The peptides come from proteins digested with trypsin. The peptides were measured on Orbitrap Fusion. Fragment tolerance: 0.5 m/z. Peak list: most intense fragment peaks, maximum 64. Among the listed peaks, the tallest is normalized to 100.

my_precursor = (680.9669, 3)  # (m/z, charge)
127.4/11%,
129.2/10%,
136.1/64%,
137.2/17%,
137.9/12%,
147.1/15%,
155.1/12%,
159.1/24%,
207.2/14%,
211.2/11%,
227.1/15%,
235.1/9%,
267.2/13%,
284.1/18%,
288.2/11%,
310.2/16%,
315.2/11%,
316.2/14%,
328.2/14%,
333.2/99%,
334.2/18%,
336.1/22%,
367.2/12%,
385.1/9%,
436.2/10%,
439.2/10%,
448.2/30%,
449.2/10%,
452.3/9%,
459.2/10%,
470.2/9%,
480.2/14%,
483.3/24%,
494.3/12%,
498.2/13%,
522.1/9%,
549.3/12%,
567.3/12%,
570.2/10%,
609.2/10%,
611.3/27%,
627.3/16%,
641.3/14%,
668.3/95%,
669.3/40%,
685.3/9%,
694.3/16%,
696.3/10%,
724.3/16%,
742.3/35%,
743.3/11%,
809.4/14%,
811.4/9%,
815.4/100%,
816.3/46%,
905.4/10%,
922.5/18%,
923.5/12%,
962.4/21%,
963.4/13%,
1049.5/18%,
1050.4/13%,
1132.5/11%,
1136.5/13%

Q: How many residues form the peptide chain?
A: 17 amino acid residues.

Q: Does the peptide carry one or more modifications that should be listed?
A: Modifications to report: none.

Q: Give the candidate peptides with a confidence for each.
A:
1) GPETLEDYSSFFGYDWK | 99%

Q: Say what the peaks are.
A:
mz,ion
147.1,y1
333.2,y2
448.2,y3
611.3,y4
668.3,y5
815.4,y6
962.4,y7
1049.5,y8
1136.5,y9
155.1,b2
284.1,b3
385.1,b4
498.2,b5
627.3,b6
742.3,b7
905.4,b8
315.2,y2-18
316.2,y2-17
367.2,b4-18
480.2,b5-18
609.2,b6-18
724.3,b7-18
470.2,a5
136.1,Y immonium
159.1,W immonium
449.2,y3 13C
669.3,y5 13C
743.3,b7 13C
816.3,y6 13C
963.4,y7 13C
1050.4,y8 13C

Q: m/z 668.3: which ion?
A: For m/z 668.3, the assignment is y5: the last 5 residues (GYDWK), charge 1+.

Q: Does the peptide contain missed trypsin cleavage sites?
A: Missed sites: 0.